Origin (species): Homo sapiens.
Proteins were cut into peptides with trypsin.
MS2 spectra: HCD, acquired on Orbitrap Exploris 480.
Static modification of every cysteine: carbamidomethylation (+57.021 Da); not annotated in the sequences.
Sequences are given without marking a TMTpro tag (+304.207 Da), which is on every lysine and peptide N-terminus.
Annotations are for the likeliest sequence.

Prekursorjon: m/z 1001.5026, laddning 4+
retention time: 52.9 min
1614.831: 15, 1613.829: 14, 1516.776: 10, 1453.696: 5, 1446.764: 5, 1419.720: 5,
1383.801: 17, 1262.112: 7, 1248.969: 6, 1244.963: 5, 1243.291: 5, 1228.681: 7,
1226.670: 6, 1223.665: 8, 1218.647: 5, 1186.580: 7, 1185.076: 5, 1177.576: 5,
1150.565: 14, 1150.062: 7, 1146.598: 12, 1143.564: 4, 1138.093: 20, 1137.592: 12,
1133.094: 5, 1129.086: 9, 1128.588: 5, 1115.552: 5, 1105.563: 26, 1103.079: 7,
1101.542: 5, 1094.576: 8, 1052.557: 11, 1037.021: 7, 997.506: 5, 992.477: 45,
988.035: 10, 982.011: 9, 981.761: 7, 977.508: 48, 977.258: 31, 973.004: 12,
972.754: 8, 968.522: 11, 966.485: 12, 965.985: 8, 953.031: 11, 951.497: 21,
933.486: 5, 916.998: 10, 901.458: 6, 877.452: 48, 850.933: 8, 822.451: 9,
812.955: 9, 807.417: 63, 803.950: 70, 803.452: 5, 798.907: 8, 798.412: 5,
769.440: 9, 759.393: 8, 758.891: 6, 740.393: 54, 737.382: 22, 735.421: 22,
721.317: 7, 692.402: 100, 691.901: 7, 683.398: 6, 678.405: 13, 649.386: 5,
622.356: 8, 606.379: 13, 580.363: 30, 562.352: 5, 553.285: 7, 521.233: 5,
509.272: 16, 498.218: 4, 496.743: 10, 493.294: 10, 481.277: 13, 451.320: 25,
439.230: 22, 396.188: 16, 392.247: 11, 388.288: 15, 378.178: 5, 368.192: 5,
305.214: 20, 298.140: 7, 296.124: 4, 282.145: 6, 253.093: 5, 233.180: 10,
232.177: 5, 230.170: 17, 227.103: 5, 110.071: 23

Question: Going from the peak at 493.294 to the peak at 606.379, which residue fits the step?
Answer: Delta = 113.085; match: leucine or isoleucine (L/I) (residue mass 113.084).

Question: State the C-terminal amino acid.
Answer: It is lysine (K).

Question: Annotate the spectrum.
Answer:
110.071: imm. H
227.103: int. PE
253.093: int. DH
282.145: int. SPP
298.140: int. PEA
305.214: whole tag
392.247: b1
396.188: int. PPSN
439.230: y4++
451.320: y1
493.294: b2
496.743: y5++
498.218: int. PEAAE
509.272: int. PPSNI
553.285: y6++
562.352: y2-H2O
580.363: y2
606.379: b3
622.356: int. PPSNII
649.386: int. SEK
683.398: b7-H2O++
692.402: b7++
735.421: b4
740.393: y3
758.891: y10++
759.393: y10++ iso1
769.440: b9++
798.412: y11-H2O++
798.907: y11-NH3++
803.950: b10-H3PO4++
807.417: y11++
822.451: b5
850.933: y12++
877.452: y4
901.458: b11++
916.998: b12-H3PO4++
933.486: b6-H2O
951.497: b6
965.985: b12++
966.485: b12++ iso1
988.035: b14-H3PO4++
992.477: y5
1037.021: b14++
1052.557: b15-H3PO4++
1101.542: b15++
1103.079: b16-H3PO4++
1105.563: y6
1143.564: b16-NH3++
1146.598: b17-H3PO4++
1150.062: y18++
1150.565: y18++ iso1
1186.580: b17-H2O++
1218.647: y7
1383.801: b7
1419.720: y9
1516.776: y10
1613.829: y11
1614.831: y11 iso1

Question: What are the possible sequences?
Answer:
* STLESEKPGS[+79.9663]PEAAETSPPSNIIDHCEK: 0.99

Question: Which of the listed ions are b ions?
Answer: b1, b2, b3, b4, b5, b6, b7, b9, b11, b12, b14 and b15.

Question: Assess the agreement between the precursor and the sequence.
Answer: Calc. m/z 1001.5010, error +1.5 ppm.

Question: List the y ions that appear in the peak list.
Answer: y1, y2, y3, y4, y5, y6, y7, y9, y10, y11, y12 and y18.

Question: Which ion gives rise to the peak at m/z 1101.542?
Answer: It is b15++ at m/z 1101.542: the first 15 residues (STLESEKPGSPEAAE), charge 2+.